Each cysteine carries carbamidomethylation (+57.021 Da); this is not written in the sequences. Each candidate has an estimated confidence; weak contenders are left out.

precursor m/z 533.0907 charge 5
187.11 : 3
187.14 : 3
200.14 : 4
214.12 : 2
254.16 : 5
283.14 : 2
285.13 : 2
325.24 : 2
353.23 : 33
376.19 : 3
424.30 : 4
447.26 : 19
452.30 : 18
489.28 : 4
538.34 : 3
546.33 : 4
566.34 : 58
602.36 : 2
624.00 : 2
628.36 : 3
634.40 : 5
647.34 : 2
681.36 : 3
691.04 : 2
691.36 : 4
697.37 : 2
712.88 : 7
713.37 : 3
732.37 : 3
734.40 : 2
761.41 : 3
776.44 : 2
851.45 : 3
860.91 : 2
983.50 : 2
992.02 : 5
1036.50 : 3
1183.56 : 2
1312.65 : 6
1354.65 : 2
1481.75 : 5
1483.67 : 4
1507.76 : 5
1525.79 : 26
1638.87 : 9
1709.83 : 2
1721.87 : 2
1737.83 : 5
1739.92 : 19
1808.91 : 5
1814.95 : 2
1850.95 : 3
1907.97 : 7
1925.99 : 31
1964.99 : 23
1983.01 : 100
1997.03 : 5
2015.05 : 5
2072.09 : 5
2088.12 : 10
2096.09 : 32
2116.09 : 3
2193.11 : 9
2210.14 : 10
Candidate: no peptide assigned
Measured neutral mass: 2660.417 Da

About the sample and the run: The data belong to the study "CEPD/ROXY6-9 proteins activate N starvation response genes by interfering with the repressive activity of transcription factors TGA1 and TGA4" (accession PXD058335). Sample origin: Arabidopsis thaliana. Sample details: strain: Col-0; material: root; treatment: biotin 150 µM, 1 h; extract: streptavidin pull-down of biotinylated proteins. Protease used: trypsin. Note that the instrument was Q Exactive HF. The peak lists were processed by MaxQuant, which moves fragments of known charge to their 1+ m/z.